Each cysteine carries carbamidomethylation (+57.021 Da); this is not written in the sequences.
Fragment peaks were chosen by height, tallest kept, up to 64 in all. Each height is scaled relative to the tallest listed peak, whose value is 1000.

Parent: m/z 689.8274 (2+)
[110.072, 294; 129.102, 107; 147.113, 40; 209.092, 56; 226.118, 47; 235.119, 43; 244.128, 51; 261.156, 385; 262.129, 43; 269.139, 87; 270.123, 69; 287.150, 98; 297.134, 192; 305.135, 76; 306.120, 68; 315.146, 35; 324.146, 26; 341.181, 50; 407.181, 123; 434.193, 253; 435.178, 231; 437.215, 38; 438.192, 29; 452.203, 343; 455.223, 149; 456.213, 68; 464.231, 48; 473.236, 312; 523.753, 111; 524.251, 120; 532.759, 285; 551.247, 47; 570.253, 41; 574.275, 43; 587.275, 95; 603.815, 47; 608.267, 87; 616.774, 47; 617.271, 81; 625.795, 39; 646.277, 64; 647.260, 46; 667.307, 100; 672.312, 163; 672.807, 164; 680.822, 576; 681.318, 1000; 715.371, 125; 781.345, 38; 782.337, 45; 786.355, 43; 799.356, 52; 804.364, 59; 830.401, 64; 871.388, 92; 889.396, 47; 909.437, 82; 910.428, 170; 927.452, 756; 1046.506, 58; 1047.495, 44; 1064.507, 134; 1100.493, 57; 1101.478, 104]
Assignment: QWHPDKNPDNK
Certainty: 0.99
Runners-up: none found
Modifications: none | Chemical formula: C60H87N19O19 | Calculated monoisotopic mass: 1377.6426 Da | Source protein: DnaJ homolog subfamily B member 2 (DNAJB2, P25686) | Neutral mass: 1377.640 Da | Residues the ladder does not order: P8-D9
Labelled peaks:
[110.072, 294 [imm H]; 129.102, 107 [y1-H2O]; 147.113, 40 [y1]; 209.092, 56 [?]; 226.118, 47 [?]; 235.119, 43 [int HP]; 244.128, 51 [y2-NH3]; 261.156, 385 [y2]; 262.129, 43 [?]; 269.139, 87 [?]; 270.123, 69 [?]; 287.150, 98 [a2]; 297.134, 192 [b2-H2O]; 305.135, 76 [?]; 306.120, 68 [?]; 315.146, 35 [b2]; 324.146, 26 [int WH]; 341.181, 50 [int PDK]; 407.181, 123 [?]; 434.193, 253 [b3-H2O]; 435.178, 231 [b3-NH3]; 437.215, 38 [?]; 438.192, 29 [?]; 452.203, 343 [b3]; 455.223, 149 [y4-H2O]; 456.213, 68 [y4-NH3]; 464.231, 48 [y8²⁺]; 473.236, 312 [y4]; 523.753, 111 [y9-H2O²⁺]; 524.251, 120 [y9-NH3²⁺]; 532.759, 285 [y9²⁺]; 551.247, 47 [b9-NH3²⁺]; 570.253, 41 [y5-NH3]; 574.275, 43 [?]; 587.275, 95 [y5]; 603.815, 47 [?]; 608.267, 87 [b10-NH3²⁺]; 616.774, 47 [b10²⁺]; 617.271, 81 [?]; 625.795, 39 [y10²⁺]; 646.277, 64 [b5-H2O]; 647.260, 46 [b5-NH3]; 667.307, 100 [int PDKNPD]; 672.312, 163 [?]; 672.807, 164 [?]; 680.822, 576 [parent-H2O²⁺]; 681.318, 1000 [parent-NH3²⁺]; 715.371, 125 [y6]; 781.345, 38 [?]; 782.337, 45 [?]; 786.355, 43 [?]; 799.356, 52 [?]; 804.364, 59 [?]; 830.401, 64 [y7]; 871.388, 92 [?]; 889.396, 47 [b7-NH3]; 909.437, 82 [y8-H2O]; 910.428, 170 [y8-NH3]; 927.452, 756 [y8]; 1046.506, 58 [y9-H2O]; 1047.495, 44 [y9-NH3]; 1064.507, 134 [y9]; 1100.493, 57 [b9-H2O]; 1101.478, 104 [b9-NH3]]

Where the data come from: The origin of the sample is Homo sapiens. Fragmentation used: HCD.